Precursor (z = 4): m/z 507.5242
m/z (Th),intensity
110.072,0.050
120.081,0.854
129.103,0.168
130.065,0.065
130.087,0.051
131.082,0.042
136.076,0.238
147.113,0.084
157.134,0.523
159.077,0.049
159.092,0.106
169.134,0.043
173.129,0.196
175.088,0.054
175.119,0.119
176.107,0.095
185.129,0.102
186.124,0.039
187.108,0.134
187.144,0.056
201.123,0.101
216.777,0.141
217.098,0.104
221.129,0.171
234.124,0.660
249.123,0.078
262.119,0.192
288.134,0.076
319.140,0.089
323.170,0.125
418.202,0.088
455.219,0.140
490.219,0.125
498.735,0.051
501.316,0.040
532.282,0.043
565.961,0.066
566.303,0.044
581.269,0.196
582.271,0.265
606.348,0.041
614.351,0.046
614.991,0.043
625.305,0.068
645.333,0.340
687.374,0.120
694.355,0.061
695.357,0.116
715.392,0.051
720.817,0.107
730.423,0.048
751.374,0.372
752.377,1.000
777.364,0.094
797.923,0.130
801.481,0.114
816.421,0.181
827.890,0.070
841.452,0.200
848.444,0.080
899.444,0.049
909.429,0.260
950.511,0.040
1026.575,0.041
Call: AIFTGYYGKGKPVPTQGSR
Probability: 90%
Other contenders: none
Mods: none; Molecular formula: C93H143N25O26; Explained intensity: 31%; Protein: 2',3'-cyclic-nucleotide 3'-phosphodiesterase (CNP, P09543); Protein positions: 392-410; Taxon: Homo sapiens; Measured neutral mass: 2026.068 Da; Order not shown by the fragments: A1-I2, G5-Y7, G8-K9, G10-K11, P12-V13, P14-S18
Ions assigned: immonium F = 120.081, immonium Y = 136.076, a2 = 157.134, y1 = 175.119, b2 = 185.129, y6^2 = 323.170, y15^3 = 532.282, y16^3 = 565.961, y12^2 = 606.348, y17^3 = 614.991, y6 = 645.333, y15^2 = 797.923, y8 = 841.452, y16^2 = 848.444, y10 = 1026.575

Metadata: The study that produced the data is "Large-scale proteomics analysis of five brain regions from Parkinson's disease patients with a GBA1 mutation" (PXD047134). Sample: Homo sapiens. Sample details: material: brain tissue; clinical group: idiopathic Parkinson's disease. Protease for the digest: trypsin. Acquisition: HCD on Q Exactive HF.